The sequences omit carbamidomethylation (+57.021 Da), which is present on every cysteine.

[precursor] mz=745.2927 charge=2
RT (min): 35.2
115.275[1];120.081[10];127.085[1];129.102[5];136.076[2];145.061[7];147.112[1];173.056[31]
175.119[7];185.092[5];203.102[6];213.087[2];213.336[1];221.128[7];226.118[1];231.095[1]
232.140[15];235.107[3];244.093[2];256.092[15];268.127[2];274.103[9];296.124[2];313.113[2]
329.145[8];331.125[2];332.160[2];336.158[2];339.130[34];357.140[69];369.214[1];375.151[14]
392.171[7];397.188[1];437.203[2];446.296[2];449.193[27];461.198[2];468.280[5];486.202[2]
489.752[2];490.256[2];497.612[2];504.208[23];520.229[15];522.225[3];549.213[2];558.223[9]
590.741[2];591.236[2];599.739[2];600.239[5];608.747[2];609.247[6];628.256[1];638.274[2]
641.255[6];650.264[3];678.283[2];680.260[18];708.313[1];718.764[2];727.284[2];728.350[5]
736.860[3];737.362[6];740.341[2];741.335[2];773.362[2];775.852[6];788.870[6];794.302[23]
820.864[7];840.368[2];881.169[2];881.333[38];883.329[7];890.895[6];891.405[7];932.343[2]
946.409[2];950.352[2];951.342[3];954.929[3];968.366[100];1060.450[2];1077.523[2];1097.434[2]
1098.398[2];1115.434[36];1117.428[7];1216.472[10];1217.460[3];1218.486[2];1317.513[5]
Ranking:
1. (+43.01)-ETTFSSNCAGCGR (almost certain)
Formula: C56H88N20O24S2
Calculated mass: 1488.5722 Da
Matched intensity: 71%
Species: Homo sapiens
Precursor neutral mass: 1488.571 Da
Assignments:
120.081,imm(F)
145.061,a1
173.056,b1
175.119,y1
185.092,internal TT-H2O
203.102,internal TT
232.140,y2
235.107,internal FS
256.092,b2-H2O
274.103,b2
336.158,internal TFS
357.140,b3-H2O
375.151,b3
392.171,y3
437.203,internal TTFS
449.193,y4
504.208,b4-H2O
520.229,y5
522.225,b4
549.213,y10-H2O 2+
558.223,y10 2+
591.236,b5-H2O
599.739,y11-H2O 2+
608.747,y11 2+
609.247,b5
650.264,y12-H2O 2+
680.260,y6
794.302,y7
881.333,y8
950.352,y9-H2O
951.342,y9-NH3
968.366,y9
1097.434,y10-H2O
1115.434,y10
1216.472,y11

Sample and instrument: Sample source (organism): Homo sapiens. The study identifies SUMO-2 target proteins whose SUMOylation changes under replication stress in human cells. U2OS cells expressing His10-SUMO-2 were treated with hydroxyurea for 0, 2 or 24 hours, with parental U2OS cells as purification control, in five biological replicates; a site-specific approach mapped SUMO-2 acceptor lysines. Protease used: trypsin. Fragmentation type: HCD.